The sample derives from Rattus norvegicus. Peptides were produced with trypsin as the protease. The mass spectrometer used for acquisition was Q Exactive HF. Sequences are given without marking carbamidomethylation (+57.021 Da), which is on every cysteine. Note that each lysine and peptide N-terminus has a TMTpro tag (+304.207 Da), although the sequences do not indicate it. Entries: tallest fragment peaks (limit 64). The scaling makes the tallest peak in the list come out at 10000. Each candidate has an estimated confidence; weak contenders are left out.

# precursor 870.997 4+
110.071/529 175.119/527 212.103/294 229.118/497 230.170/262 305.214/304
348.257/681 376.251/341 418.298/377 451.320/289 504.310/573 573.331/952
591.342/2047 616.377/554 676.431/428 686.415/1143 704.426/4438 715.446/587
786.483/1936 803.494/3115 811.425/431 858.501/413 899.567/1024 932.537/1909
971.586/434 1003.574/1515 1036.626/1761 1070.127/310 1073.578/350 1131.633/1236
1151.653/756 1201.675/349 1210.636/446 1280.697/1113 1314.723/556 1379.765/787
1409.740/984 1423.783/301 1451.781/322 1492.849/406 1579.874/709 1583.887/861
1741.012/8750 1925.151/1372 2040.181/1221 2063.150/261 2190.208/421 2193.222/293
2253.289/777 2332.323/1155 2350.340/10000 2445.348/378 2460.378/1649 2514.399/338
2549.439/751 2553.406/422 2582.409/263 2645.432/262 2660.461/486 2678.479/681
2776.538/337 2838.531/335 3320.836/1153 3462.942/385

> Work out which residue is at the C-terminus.
R, arginine.

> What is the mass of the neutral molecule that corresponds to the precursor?
It comes to 3479.959 Da, via (m/z − 1.00728) × 4.

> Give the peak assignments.
110.071 (H immonium) | 175.119 (y1) | 212.103 (internal-PN) | 229.118 (internal-VE) | 305.214 (intact tag) | 348.257 (a1) | 376.251 (b1) | 504.310 (b2) | 573.331 (b3-H2O) | 591.342 (b3) | 616.377 (y5) | 676.431 (a4) | 686.415 (b4-H2O) | 704.426 (b4) | 715.446 (y6) | 786.483 (y7) | 803.494 (b5) | 858.501 (internal-PNVDK) | 899.567 (y8) | 932.537 (b6) | 971.586 (internal-PNVDKL) | 1003.574 (b7) | 1036.626 (y9) | 1070.127 (y16 2+) | 1131.633 (b8) | 1151.653 (y10) | 1280.697 (y11) | 1379.765 (y12) | 1423.783 (b11-H2O) | 1492.849 (y13) | 1925.151 (y14) | 2040.181 (y15) | 2253.289 (y17) | 2332.323 (y18-H2O) | 2350.340 (y18) | 2445.348 (b17) | 2460.378 (y19-H2O) | 2549.439 (y20) | 2582.409 (b18) | 2660.461 (y21-H2O) | 2678.479 (y21)

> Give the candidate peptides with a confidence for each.
AQSLVEAQPNVDKLVEDHLAVQSLIR, 99%

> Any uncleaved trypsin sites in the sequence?
1 found, after K13.

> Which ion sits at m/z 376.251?
The ion at m/z 376.251 is b1, corresponding to the first residue (A), charge 1+.

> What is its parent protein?
2-oxoglutarate dehydrogenase complex component E1 (Ogdh, Q5XI78), residues 110 to 135.

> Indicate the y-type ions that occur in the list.
y1, y5, y6, y7, y8, y9, y10, y11, y12, y13, y14, y15, y16, y17, y18, y20 and y21.